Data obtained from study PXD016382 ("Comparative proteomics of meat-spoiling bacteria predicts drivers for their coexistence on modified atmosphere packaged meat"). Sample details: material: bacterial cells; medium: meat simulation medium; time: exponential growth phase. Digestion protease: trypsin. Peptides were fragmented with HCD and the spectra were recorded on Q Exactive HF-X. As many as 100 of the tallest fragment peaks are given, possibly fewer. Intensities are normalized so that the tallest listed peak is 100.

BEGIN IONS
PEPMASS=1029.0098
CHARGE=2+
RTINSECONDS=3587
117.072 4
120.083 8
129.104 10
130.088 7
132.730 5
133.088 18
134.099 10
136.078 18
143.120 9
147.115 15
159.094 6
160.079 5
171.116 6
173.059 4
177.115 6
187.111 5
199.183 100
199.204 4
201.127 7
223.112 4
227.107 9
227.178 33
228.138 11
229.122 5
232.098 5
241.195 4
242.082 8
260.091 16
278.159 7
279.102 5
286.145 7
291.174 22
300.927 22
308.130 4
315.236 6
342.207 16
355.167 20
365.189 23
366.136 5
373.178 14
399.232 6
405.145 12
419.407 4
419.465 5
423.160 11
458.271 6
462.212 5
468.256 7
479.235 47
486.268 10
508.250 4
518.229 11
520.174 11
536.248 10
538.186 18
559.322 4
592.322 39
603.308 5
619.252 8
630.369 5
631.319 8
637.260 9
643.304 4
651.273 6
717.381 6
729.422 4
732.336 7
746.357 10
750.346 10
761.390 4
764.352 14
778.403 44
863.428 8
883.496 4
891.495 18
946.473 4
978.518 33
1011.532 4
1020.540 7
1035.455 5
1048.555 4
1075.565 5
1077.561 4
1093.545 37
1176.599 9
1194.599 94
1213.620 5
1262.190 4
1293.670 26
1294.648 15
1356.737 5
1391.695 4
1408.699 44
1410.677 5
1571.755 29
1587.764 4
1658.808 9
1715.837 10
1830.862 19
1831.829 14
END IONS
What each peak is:
- 129.104: y1-H2O
- 130.088: y1-NH3
- 136.078: imm. Y
- 147.115: y1
- 159.094: imm. W
- 173.059: internal DG
- 199.183: a2
- 201.127: internal VT
- 227.178: b2
- 228.138: internal LN
- 229.122: internal ID
- 242.082: internal DGS-H2O
- 260.091: internal DGS
- 278.159: y2
- 279.102: internal YD
- 286.145: internal IDG
- 308.130: internal GSY
- 342.207: b3
- 365.189: y3
- 366.136: internal SYD
- 373.178: internal IDGS
- 399.232: b4
- 423.160: internal DGSY
- 462.212: y4-NH3
- 468.256: b5-H2O
- 479.235: y4
- 592.322: y5
- 631.319: b6-H2O
- 764.352: b7
- 778.403: y6
- 863.428: b8
- 891.495: y7
- 946.473: b9-H2O
- 978.518: y8
- 1093.545: y9
- 1176.599: y10-H2O
- 1194.599: y10
- 1293.670: y11
- 1408.699: y12
- 1571.755: y13
- 1658.808: y14
- 1830.862: y16
Peptide call: LIDGSYDVTDSLWLNSMK
Certainty: 0.99
Mods: none | Theoretical neutral mass: 2055.9823 Da | Intensity explained: 65% | Bonds covered: 16 of 17 | Precursor neutral mass: 2056.005 Da